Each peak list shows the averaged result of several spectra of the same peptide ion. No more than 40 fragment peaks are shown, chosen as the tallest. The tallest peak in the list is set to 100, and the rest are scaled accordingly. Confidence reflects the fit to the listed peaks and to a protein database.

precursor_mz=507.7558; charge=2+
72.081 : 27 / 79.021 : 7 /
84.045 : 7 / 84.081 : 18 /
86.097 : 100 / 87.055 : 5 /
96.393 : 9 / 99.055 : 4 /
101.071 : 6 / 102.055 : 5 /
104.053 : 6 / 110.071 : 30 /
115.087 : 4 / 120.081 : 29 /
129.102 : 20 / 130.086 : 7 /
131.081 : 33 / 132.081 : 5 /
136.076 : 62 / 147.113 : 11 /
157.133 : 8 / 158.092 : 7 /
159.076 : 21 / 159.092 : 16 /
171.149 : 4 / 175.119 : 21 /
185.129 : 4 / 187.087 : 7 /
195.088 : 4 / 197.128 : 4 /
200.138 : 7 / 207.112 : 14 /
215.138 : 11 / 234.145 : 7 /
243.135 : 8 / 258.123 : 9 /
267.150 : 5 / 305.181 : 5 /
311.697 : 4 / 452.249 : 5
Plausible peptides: {"SAAWFFASK": 0.99}
Modifications: none | Formula: C50H67N11O12 | Theoretical neutral mass: 1013.4971 Da | Intensity explained: 30%
Fragment annotation:
147.113	y1
234.145	y2
305.181	y3
452.249	y4
159.076	b2
129.102	y1-H2O
130.086	y1-NH3
131.081	a2
84.081	imm K-NH3
120.081	imm F
159.092	imm W

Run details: The sample was obtained from Escherichia coli. Acquired with HCD fragmentation.